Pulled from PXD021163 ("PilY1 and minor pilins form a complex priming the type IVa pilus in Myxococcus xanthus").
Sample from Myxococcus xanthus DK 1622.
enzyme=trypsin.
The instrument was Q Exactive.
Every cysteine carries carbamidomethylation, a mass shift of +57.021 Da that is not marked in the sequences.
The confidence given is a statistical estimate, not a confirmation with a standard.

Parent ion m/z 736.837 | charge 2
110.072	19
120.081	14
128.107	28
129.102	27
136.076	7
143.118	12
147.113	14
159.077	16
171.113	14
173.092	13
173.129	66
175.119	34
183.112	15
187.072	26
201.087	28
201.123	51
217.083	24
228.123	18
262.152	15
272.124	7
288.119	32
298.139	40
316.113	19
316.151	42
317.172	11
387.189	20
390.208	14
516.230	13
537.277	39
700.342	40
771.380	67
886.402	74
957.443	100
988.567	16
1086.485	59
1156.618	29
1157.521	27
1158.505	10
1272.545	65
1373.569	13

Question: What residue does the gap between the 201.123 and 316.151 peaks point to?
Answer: The spacing comes out at 115.028. That corresponds to aspartate (D), residue mass 115.027.

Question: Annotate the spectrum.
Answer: 175.119 y1, 262.152 y2, 390.208 y3, 537.277 y4, 700.342 y5, 771.380 y6, 886.402 y7, 957.443 y8, 1086.485 y9, 1157.521 y10, 1272.545 y11, 201.123 b2, 316.151 b3, 387.189 b4, 516.230 b5, 183.112 b2-H2O, 298.139 b3-H2O, 173.129 a2, 159.077 internal-DA-CO, 173.092 internal-AE-CO, 187.072 internal-DA, 201.087 internal-AE, 217.083 internal-TD, 272.124 internal-AEA, 288.119 internal-TDA, 316.113 internal-DAE, 120.081 imm F, 136.076 imm Y

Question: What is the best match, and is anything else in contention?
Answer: {"VTDAEADAYFQSR": "99%"}